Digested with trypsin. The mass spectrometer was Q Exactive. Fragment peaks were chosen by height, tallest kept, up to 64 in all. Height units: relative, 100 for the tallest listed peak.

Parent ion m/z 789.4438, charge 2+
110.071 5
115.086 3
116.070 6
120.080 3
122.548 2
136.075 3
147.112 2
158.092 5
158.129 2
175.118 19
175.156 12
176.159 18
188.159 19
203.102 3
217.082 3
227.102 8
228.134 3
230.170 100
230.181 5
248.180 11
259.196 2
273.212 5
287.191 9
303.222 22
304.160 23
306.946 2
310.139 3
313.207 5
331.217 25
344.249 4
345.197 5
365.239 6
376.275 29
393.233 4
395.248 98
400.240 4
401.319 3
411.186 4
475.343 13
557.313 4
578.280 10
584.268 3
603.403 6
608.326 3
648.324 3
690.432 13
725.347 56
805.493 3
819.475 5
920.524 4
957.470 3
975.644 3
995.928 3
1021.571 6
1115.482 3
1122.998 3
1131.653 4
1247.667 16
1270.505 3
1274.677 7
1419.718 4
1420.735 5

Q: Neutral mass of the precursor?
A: M = (m/z − 1.00728) × 2 = 1576.873 Da.

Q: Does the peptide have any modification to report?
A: Yes. Reportable: a TMT 6/10/11-plex tag on the N-terminus and a TMT 6/10/11-plex tag on K10.

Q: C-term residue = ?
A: Lysine, K.

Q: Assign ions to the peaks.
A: y(1) at 376.275; y(2) at 475.343; y(3) at 603.403; y(4) at 690.432; y(5) at 819.475; y(6) at 920.524; y(7) at 1021.571; y(9) at 1247.667; b(1) at 331.217; b(3) at 557.313; b(7)-H2O at 957.470; a(1) at 303.222; tag ion at 230.170

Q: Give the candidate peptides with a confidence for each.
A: [TMT6plex]-TPETTESQVK[TMT6plex], probability 99%